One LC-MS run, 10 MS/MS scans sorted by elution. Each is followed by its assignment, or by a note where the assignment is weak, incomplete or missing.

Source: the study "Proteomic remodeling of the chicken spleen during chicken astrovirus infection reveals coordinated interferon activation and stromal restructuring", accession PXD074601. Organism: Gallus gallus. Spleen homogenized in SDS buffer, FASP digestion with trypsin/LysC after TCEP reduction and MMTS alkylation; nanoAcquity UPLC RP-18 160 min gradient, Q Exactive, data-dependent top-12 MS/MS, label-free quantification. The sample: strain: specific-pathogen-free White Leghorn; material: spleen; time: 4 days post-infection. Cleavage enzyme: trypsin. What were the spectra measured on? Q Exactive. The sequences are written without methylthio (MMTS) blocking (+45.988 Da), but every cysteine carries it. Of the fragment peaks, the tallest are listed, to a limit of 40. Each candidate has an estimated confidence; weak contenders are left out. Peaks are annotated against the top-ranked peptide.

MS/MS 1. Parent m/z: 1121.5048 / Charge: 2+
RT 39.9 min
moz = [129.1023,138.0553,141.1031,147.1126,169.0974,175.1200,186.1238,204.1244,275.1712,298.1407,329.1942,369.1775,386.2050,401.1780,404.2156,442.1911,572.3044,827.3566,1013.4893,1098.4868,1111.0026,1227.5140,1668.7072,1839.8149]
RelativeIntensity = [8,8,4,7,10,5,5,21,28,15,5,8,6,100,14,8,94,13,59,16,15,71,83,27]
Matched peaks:
* 147.11 = y1 +K
* 275.17 = y3 +AG
* 404.22 = y4 +E
* 572.30 = y6 +PA
* 1013.49 = y11
* 1839.81 = y19
* 401.18 = b3 +RED
* 827.36 = b7
* 1098.49 = b10 +AEA
* 1227.51 = b11 +E
* 1668.71 = b16
* 129.10 = y1-18
* 186.12 = y2-18
* 386.21 = y4-18
* 141.10 = internal PA-28
* 169.10 = internal PA
* 298.14 = internal PEA
* 369.18 = internal AEPA
* 442.19 = internal PSGAE
Call: REDPEAEAEAEPSGAEPAEAGK picked at isotope +2 (90%)
Share of listed intensity explained: 91%

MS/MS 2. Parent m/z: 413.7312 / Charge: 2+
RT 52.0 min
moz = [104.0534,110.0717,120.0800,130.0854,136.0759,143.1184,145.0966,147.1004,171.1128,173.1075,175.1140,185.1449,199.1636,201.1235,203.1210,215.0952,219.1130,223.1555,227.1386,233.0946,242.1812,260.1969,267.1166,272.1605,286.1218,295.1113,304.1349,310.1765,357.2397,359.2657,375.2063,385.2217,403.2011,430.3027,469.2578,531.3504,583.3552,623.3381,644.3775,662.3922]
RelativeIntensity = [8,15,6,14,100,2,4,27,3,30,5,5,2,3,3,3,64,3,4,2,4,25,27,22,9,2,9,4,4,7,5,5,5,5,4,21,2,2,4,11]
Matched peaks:
* 260.20 = y2 +LK
* 359.27 = y3 +V
* 430.30 = y4 +A
* 531.35 = y5 +T
* 662.39 = y6 +M
* 295.11 = b2 +YM
* 130.09 = y1-17
* 644.38 = y6-18
* 267.12 = a2
* 143.12 = internal AV-28
* 171.11 = internal AV
* 233.09 = internal MT
* 272.16 = internal TAV
* 286.12 = internal MTA-18
* 304.13 = internal MTA
* 403.20 = internal MTAV
* 104.05 = imm(M)
* 136.08 = imm(Y)
Call: YMTAVLK picked at isotope +1 (99%)
Share of listed intensity explained: 58%

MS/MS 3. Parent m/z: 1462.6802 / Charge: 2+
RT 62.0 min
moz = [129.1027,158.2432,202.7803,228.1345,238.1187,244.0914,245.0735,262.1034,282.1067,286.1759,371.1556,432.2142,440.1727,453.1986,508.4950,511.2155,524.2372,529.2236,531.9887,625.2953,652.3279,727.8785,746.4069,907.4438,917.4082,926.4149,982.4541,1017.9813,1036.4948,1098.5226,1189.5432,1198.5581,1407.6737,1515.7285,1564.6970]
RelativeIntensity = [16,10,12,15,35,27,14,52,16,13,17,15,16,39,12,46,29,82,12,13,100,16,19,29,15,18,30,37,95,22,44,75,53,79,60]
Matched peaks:
* 262.10 = y2 +QD
* 432.21 = y4 +AV
* 1036.49 = y20(2+)
* 371.16 = b4
* 529.22 = b6 +SA
* 1564.70 = b16
* 1017.98 = b21(2+)
* 244.09 = y2-18
* 245.07 = y2-17
* 1189.54 = y23-17(2+)
* 440.17 = b5-18
* 511.22 = b6-18
* 228.13 = internal VQ
* 286.18 = internal TIA
* 453.20 = internal PPEE
* 524.24 = internal PPEEA
* 652.33 = internal PPEEAK
Call: ASDPSAPPEEAKPSEAPATNSDQTIAVQD picked at isotope +1 (70%); or ASDPSAPPEEAKPSEAPATN(deam)SDQTIAVQD (15%); or ASDPSAPPEEAKPSEAPATNSDQ(deam)TIAVQD (5%)
Protein match: Brain acid soluble protein 1 homolog (BASP1, P23614)

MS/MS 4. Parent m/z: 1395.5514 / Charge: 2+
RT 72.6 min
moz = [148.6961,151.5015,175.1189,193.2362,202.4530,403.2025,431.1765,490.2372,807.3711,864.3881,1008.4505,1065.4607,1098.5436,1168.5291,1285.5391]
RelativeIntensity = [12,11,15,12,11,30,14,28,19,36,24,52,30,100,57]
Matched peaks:
* 175.12 = y1 +R
* 403.20 = y4 +GGN
* 490.24 = y5 +S
* 807.37 = y8 +PGY
* 864.39 = y9 +G
* 1008.45 = y11 +GS
* 1065.46 = y12 +G
* 1285.54 = y14 +GY
Call: GGGYGGGGDGYN(deam)GFGNDGYGGSGPGYSGGNR picked at isotope +2 (75%); or GGGYGGGGDGYNGFGN(deam)DGYGGSGPGYSGGNR picked at isotope +2 (10%)

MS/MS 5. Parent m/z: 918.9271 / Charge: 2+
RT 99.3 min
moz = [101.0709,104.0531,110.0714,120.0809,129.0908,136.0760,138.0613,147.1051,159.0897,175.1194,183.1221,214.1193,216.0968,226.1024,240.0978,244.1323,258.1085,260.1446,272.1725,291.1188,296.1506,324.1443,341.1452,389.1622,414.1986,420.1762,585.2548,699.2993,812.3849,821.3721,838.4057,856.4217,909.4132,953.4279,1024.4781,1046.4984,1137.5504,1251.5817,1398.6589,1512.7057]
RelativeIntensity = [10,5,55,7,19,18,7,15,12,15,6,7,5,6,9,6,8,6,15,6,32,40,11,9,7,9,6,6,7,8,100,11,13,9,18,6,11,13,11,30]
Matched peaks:
* 175.12 = y1 +R
* 838.41 = y7
* 953.43 = y8 +D
* 1024.48 = y9 +A
* 1137.55 = y10 +I
* 1251.58 = y11 +N
* 1398.66 = y12 +F
* 1512.71 = y13 +N
* 324.14 = b2 +HW
* 585.25 = b4 +NF
* 699.30 = b5 +N
* 812.38 = b6 +I
* 821.37 = y7-17
* 420.18 = b3-18
* 296.15 = a2
* 909.41 = precursor-18(2+)
* 216.10 = internal TN
* 414.20 = internal NIAD
* 110.07 = imm(H)
* 120.08 = imm(F)
* 136.08 = imm(Y)
* 159.09 = imm(W)
Call: HWNFNIADPYTSTNR picked at isotope +1 (99%)
Share of listed intensity explained: 73%
Protein match: Phospholipase B-like (PLBD1, A0A8V0Y3T8)

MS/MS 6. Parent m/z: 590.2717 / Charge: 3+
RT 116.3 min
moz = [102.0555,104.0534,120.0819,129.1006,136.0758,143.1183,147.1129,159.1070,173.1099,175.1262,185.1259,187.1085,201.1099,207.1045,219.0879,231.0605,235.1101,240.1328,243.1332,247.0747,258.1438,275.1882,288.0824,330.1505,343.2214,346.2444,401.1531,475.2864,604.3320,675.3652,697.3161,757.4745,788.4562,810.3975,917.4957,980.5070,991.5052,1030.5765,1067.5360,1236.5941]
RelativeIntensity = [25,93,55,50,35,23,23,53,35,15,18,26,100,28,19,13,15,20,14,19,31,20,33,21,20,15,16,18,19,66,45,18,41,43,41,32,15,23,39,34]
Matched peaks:
* 147.11 = y1 +K
* 346.24 = y3 +AK
* 475.29 = y4 +E
* 604.33 = y5 +E
* 675.37 = y6 +A
* 788.46 = y7 +I
* 917.50 = y8 +E
* 1030.58 = y9 +L
* 1236.59 = y11 +GC
* 247.07 = b2 +MD
* 129.10 = y1-18
* 288.08 = internal DDG
* 102.06 = imm(E)
* 104.05 = imm(M)
Call: MDDGLGCLEIAEEAKK picked at isotope +1 (99%)
Share of listed intensity explained: 39%
Protein match: Myosin-9 (MYH9, P14105)

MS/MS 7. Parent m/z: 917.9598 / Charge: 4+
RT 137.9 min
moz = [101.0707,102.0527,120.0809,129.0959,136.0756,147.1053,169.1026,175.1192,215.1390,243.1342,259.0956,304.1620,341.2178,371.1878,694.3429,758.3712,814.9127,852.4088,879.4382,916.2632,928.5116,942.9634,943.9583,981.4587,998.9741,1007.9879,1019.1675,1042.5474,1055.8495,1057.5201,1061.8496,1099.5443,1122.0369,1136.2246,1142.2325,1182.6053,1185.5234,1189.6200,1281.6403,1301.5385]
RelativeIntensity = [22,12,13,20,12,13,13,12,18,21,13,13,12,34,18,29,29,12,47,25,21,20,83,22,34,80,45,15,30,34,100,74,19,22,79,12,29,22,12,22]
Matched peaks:
* 175.12 = y1 +R
* 304.16 = y2 +E
* 694.34 = y11(2+)
* 758.37 = y12(2+) +Q
* 814.91 = y13(2+) +I
* 879.44 = y14(2+) +E
* 943.96 = y15(2+) +E
* 1007.99 = y16(2+) +Q
* 1057.52 = y17(2+) +V
* 1122.04 = y18(2+) +E
* 981.46 = y24(3+)
* 1019.17 = y25(3+) +L
* 1061.85 = y26(3+) +Q
* 1099.54 = y27(3+) +I
* 1142.23 = y28(3+) +Q
* 243.13 = b2 +LE
* 371.19 = b3 +Q
* 1182.61 = b10
* 998.97 = y16-18(2+)
* 215.14 = a2
* 101.07 = imm(Q)
Call: LEQIQLDREGLEEVQEEIQEENVVVREEER picked at isotope +2 (99%)
Share of listed intensity explained: 71%
Protein match: Lymphocyte-specific protein 1 pseudo 1 (LSP1P1, A0A8V1A0S3)

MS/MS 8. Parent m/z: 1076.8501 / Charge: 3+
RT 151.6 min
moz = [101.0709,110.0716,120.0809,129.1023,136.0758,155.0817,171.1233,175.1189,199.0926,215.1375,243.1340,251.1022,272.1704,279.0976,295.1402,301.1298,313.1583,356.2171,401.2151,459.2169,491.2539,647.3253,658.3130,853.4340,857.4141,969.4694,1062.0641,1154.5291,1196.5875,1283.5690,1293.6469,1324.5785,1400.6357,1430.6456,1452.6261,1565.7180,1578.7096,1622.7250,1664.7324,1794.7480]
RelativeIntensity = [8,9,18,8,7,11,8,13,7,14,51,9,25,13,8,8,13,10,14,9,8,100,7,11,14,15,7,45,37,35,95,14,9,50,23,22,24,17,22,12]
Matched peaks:
* 175.12 = y1 +R
* 272.17 = y2 +P
* 401.22 = y3 +E
* 658.31 = y6 +AAD
* 857.41 = y8 +AQ
* 1196.59 = y11 +PEL
* 1293.65 = y12 +P
* 647.33 = y12(2+)
* 279.10 = b2 +DY
* 1324.58 = b11
* 1452.63 = b12 +Q
* 1565.72 = b13 +L
* 1622.73 = b14 +G
* 251.10 = a2
* 155.08 = internal GP
* 215.14 = internal IE-28
* 243.13 = internal IE
* 301.13 = internal HY
* 101.07 = imm(Q)
* 110.07 = imm(H)
* 120.08 = imm(F)
* 136.08 = imm(Y)
Call: DYLGDFIEHYAQLGPSQPPELAQAADEPR picked at isotope +1 (90%)
Share of listed intensity explained: 64%
Protein match: Purine rich element binding protein A (PURA, A0A1D5PBN9)

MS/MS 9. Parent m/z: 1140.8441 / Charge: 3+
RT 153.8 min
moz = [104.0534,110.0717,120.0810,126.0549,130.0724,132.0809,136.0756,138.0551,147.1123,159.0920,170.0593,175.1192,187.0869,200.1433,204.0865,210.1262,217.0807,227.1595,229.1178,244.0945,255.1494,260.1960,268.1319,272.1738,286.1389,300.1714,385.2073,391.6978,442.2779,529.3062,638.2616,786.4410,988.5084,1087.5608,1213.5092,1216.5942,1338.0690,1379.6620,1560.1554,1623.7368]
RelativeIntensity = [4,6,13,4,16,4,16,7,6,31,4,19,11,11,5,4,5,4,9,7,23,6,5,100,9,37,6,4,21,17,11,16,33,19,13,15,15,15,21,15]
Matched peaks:
* 175.12 = y1 +R
* 442.28 = y4 +PVA
* 529.31 = y5 +S
* 786.44 = y7 +EK
* 988.51 = y9 +SD
* 1087.56 = y10 +V
* 1216.59 = y11 +E
* 1379.66 = y12 +Y
* 1623.74 = y14 +ED
* 1338.07 = y22(2+)
* 1560.16 = y26(2+)
* 300.17 = b2 +WI
* 385.21 = y7-17(2+)
* 272.17 = a2
* 217.08 = internal DT
* 229.12 = internal LD
* 104.05 = imm(M)
* 120.08 = imm(F)
* 136.08 = imm(Y)
* 159.09 = imm(W)
Call: WILDTDTFNEWMNEEDYEVSDEKSPVAR picked at isotope +2 (90%)
Share of listed intensity explained: 73%
Protein match: SWI/SNF related BAF chromatin remodeling complex subunit C2 (SMARCC2, A0A8V1A2V3)

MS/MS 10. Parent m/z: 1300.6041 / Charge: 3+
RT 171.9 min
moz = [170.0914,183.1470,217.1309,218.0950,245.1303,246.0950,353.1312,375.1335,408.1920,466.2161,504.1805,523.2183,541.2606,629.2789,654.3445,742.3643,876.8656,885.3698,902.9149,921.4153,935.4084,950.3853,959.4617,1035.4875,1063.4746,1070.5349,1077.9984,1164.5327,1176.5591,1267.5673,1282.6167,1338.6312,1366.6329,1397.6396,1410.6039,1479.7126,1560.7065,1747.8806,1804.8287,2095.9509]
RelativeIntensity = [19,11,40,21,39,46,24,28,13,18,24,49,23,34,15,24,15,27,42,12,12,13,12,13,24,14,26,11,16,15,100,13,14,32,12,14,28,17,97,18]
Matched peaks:
* 353.13 = y3 +CGK
* 466.22 = y4 +L
* 629.28 = y5 +Y
* 742.36 = y6 +I
* 1070.53 = y9 +TNI
* 1282.62 = y11 +PD
* 1397.64 = y12 +D
* 1560.71 = y13 +Y
* 1804.83 = y15 +PF
* 902.91 = y15(2+)
* 959.46 = y16(2+) +L
* 246.10 = b2 +NM
* 375.13 = b3 +E
* 504.18 = b4 +E
* 1035.49 = b9
* 1164.53 = b10 +E
* 1410.60 = b12 +MD
* 935.41 = b17(2+)
* 2095.95 = b19 +LL
* 876.87 = b16-18(2+)
* 218.10 = a2
* 245.13 = internal PF
* 408.19 = internal PFY
* 523.22 = internal PFYD
* 541.26 = internal PDTNI
* 654.34 = internal PDTNII
Call: NMEEPIALHEMDTSN(deam)GVLLPFYDPDTNIIYLCGK (80%); or NMEEPIALHEMDTSNGVLLPFYDPDTNIIYLCGK picked at isotope +1 (5%)